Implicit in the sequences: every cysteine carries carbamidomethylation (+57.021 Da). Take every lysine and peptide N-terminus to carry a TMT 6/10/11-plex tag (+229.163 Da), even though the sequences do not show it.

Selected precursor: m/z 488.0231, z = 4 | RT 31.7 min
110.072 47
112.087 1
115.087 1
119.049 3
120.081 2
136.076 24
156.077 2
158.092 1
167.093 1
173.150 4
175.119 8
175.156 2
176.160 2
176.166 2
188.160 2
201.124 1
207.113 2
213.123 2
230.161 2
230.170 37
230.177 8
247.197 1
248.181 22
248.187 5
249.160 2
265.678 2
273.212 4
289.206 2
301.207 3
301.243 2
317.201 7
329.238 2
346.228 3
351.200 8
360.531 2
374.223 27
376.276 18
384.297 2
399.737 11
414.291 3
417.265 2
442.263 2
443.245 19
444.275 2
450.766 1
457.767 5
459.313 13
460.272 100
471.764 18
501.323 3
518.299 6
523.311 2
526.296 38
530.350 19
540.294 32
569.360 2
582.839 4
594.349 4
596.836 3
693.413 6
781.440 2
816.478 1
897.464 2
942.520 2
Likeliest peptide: VTRPDSGHLYAM[Oxidation]K, probability 99%
Modifications: oxidation on M12
Formula: C80[13C]8H143N21[15N]2O24S
Error: +1.4 ppm
Matched intensity: 44%
Bonds covered: 8 of 12
From protein: Ribosomal protein S6 kinase alpha-1 (RPS6KA1, Q15418)
Position in protein: 82-94
Measured neutral mass: 1948.063 Da
Labelled peaks: 376.276 y1 +K | 523.311 y2 +M[Oxidation] | 594.349 y3 +A | 329.238 b1 +V | 399.737 b5++ | 942.520 b7 +SG | 471.764 b7++ | 540.294 b8++ +H | 360.531 b8+++ | 596.836 b9++ +L | 459.313 y2-CH4SO | 530.350 y3-CH4SO | 693.413 y4-CH4SO | 569.360 b3-NH3 | 781.440 b5-NH3 | 301.243 a1 | 110.072 imm(H) | 112.087 imm(R-NH3) | 136.076 imm(Y) | 230.170 whole tag

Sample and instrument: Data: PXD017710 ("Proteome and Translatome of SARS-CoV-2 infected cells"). Organism of origin: Homo sapiens. Recorded for this sample: run type: fraction series; material: cells; fraction: 8. Cleavage enzyme: trypsin. Instrument = Q Exactive HF; fragmentation = HCD.